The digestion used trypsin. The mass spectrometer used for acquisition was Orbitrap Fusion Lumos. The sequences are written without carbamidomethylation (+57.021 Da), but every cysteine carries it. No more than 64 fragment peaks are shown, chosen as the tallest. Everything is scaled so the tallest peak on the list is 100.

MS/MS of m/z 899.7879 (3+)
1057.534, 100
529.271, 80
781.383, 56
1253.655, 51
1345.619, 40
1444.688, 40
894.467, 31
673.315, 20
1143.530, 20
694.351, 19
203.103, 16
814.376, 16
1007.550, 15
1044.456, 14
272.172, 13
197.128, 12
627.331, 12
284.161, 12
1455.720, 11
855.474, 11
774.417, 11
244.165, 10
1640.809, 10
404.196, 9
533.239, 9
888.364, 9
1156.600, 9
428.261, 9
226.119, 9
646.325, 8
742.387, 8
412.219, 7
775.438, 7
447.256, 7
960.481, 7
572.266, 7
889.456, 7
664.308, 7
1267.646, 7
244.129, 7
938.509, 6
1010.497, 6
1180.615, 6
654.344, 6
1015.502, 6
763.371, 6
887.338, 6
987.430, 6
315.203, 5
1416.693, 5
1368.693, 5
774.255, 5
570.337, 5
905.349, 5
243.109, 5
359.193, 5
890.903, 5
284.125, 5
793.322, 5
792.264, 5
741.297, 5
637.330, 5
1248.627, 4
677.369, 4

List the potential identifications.
TTVGVFHICQSDVPVPADKIECPK
ID confidence: 0.99

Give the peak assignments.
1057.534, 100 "y9"
529.271, 80 "y9²⁺"
781.383, 56 "none"
1253.655, 51 "y11"
1345.619, 40 "b12"
1444.688, 40 "b13"
894.467, 31 "none"
673.315, 20 "b12²⁺"
1143.530, 20 "none"
694.351, 19 "none"
203.103, 16 "b2"
814.376, 16 "none"
1007.550, 15 "none"
1044.456, 14 "none"
272.172, 13 "none"
197.128, 12 "internal VP"
627.331, 12 "y11²⁺"
284.161, 12 "b3-H2O"
1455.720, 11 "none"
855.474, 11 "b8"
774.417, 11 "y6"
244.165, 10 "y2"
1640.809, 10 "b15"
404.196, 9 "y3"
533.239, 9 "y4"
888.364, 9 "none"
1156.600, 9 "y10"
428.261, 9 "none"
226.119, 9 "none"
646.325, 8 "y5"
742.387, 8 "b7"
412.219, 7 "internal PADK"
775.438, 7 "none"
447.256, 7 "none"
960.481, 7 "y8"
572.266, 7 "none"
889.456, 7 "none"
664.308, 7 "b12-H2O²⁺"
1267.646, 7 "none"
244.129, 7 "internal DK"
938.509, 6 "none"
1010.497, 6 "none"
1180.615, 6 "none"
654.344, 6 "internal PADKIE"
1015.502, 6 "b9"
763.371, 6 "none"
887.338, 6 "none"
987.430, 6 "none"
315.203, 5 "none"
1416.693, 5 "a13"
1368.693, 5 "none"
774.255, 5 "none"
570.337, 5 "none"
905.349, 5 "none"
243.109, 5 "none"
359.193, 5 "b4"
890.903, 5 "none"
284.125, 5 "internal PAD"
793.322, 5 "none"
792.264, 5 "none"
741.297, 5 "none"
637.330, 5 "none"
1248.627, 4 "none"
677.369, 4 "none"

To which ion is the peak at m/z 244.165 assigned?
The peak at m/z 244.165 belongs to y2, i.e. the last 2 residues (PK), charge 1+.

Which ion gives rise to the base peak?
m/z 1057.534 is due to y9, that is, the last 9 residues (PADKIECPK), charge 1+.

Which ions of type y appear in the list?
y2, y3, y4, y5, y6, y8, y9, y10 and y11.